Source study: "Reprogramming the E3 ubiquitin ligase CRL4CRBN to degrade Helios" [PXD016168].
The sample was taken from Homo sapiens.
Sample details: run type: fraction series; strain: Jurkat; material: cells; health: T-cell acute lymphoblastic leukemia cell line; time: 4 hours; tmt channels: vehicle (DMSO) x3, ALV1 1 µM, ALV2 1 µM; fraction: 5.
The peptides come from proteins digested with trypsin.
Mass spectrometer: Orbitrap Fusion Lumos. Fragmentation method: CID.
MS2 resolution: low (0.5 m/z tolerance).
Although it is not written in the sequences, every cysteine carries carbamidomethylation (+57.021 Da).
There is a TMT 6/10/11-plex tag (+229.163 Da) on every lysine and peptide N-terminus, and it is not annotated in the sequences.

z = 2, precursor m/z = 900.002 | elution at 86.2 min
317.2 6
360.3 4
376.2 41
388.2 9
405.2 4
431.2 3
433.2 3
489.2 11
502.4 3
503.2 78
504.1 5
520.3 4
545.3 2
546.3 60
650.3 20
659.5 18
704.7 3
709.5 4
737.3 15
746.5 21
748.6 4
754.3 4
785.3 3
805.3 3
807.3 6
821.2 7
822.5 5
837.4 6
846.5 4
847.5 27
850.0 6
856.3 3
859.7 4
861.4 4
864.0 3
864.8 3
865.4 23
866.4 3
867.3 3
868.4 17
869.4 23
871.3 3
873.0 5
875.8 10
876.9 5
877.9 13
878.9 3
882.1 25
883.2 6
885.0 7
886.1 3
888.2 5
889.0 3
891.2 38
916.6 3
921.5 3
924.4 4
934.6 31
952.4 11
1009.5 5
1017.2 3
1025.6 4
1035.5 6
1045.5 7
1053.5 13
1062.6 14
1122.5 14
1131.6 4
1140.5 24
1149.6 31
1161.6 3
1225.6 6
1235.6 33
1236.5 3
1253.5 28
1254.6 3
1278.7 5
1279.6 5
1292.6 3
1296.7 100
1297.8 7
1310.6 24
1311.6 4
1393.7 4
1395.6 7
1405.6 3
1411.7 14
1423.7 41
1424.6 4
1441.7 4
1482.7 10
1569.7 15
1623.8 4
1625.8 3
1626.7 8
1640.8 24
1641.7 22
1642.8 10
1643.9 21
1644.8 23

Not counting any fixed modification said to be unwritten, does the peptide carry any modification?
No, there is none to report.

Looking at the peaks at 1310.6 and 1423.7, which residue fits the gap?
Spacing 113.1 -> leucine or isoleucine (L/I), residue mass 113.1.

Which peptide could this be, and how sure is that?
#1 SADFSQSTSIGIK: 0.99

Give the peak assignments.
- b1, 317.2
- a2, 360.3
- y1, 376.2
- b2, 388.2
- y2, 489.2
- b3, 503.2
- b3 M+1, 504.1
- y3, 546.3
- b4, 650.3
- y4, 659.5
- b5, 737.3
- y5, 746.5
- a6, 837.4
- y6, 847.5
- b6, 865.4
- b6 M+1, 866.4
- prec-H2O++, 891.2
- y7-H2O, 916.6
- y7, 934.6
- b7, 952.4
- b8-H2O, 1035.5
- y8-NH3, 1045.5
- b8, 1053.5
- y8, 1062.6
- b9-H2O, 1122.5
- y9-H2O, 1131.6
- b9, 1140.5
- y9, 1149.6
- a10, 1225.6
- b10-H2O, 1235.6
- b10, 1253.5
- b10 M+1, 1254.6
- y10-H2O, 1278.7
- b11-H2O, 1292.6
- y10, 1296.7
- y10 M+1, 1297.8
- b11, 1310.6
- b11 M+1, 1311.6
- y11-H2O, 1393.7
- y11, 1411.7
- b12, 1423.7
- b12 M+1, 1424.6
- y12, 1482.7

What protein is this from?
Fanconi anemia group I protein (FANCI, Q9NVI1), residues 726 to 738.